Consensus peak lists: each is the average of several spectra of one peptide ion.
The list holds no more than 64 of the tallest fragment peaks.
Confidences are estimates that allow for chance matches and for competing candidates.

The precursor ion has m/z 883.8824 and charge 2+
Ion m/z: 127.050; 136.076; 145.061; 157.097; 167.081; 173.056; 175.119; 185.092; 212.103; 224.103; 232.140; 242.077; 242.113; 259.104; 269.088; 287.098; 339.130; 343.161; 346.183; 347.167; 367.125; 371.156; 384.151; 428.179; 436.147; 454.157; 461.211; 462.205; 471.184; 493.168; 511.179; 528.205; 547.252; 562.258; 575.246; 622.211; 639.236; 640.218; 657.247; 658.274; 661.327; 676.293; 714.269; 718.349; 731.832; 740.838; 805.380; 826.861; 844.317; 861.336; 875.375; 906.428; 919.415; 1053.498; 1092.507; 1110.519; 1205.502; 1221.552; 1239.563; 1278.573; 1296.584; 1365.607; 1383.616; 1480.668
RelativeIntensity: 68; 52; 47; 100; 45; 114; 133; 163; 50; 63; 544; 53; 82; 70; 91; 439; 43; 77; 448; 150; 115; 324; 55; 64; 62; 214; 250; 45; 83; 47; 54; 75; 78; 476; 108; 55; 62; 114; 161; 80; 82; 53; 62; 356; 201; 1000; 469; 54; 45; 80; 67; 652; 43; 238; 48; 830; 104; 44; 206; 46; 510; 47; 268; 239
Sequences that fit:
- N[+0.9840]GNPSGEGFTSGVTNN[+0.9840]GR (prob. 80%)
- NGN[+0.9840]PSGEGFTSGVTNN[+0.9840]GR (prob. 15%)
The fragments leave the site open.
Source protein: Outer membrane porin C (ompC, P06996)
Location: 174-191
Protein's organism: Escherichia coli
Matched peaks (best match):
145.061 → a2
157.097 → int. GV
167.081 → int. PS-H2O
173.056 → b2
175.119 → y1
185.092 → int. PS
212.103 → int. NP
224.103 → int. PSG-H2O
232.140 → y2
242.113 → int. PSG
259.104 → a3
269.088 → b3-H2O
287.098 → b3
347.167 → y3
367.125 → b4-NH3
371.156 → int. PSGE
384.151 → b4
428.179 → int. PSGEG
454.157 → b5-NH3
461.211 → y4
471.184 → b5
511.179 → b6-NH3
528.205 → b6
547.252 → y11-NH3++
562.258 → y5
575.246 → int. PSGEGF
639.236 → b7-H2O
640.218 → b7-NH3
657.247 → b7
661.327 → y6
714.269 → b8
718.349 → y7
731.832 → y15-H2O++
740.838 → y15++
805.380 → y8
844.317 → b9-NH3
861.336 → b9
875.375 → precursor-NH3++
906.428 → y9
1053.498 → y10
1092.507 → y11-H2O
1110.519 → y11
1205.502 → b13
1221.552 → y12-H2O
1239.563 → y12
1278.573 → y13-H2O
1296.584 → y13
1365.607 → y14-H2O
1383.616 → y14
1480.668 → y15

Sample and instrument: The sample was prepared from Escherichia coli. Fragmentation by HCD.